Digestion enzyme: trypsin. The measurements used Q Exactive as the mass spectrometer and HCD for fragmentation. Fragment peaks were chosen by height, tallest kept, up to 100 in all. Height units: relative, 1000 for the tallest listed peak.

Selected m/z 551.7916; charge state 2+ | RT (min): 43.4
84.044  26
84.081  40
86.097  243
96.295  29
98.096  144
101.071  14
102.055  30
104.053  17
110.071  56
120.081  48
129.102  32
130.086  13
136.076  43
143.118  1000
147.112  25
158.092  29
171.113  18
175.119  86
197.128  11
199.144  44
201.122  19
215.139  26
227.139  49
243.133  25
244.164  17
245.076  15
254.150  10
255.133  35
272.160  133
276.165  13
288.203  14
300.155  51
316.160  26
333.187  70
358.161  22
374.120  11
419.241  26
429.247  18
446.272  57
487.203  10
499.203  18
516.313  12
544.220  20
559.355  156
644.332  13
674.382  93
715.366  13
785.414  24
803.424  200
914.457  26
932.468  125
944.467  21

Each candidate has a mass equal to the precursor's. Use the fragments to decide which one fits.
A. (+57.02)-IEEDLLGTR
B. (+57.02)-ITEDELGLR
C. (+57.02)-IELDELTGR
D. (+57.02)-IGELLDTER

A - (+57.02)-IEEDLLGTR. Tally of matched b and y ions: 11 for A, 5 for B, 7 for C and 3 for D.

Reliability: 0.85
Ion assignments: 143.118 (a1) | 86.097 (imm. L/I) | 803.424 (y7) | 559.355 (y5) | 272.160 (a2) | 932.468 (y8) | 674.382 (y6) | 175.119 (y1) | 333.187 (y3) | 446.272 (y4) | 300.155 (b2) | 102.055 (imm. E) | 158.092 (y1-NH3) | 84.044 (imm. E-H2O) | 316.160 (y3-NH3) | 914.457 (y8-H2O) | 785.414 (y7-H2O) | 358.161 (internal-EDL) | 544.220 (b4) | 171.113 (b1) | 429.247 (y4-NH3) | 245.076 (internal-ED) | 276.165 (y2) | 374.120 (internal-EED) | 487.203 (internal-EEDL)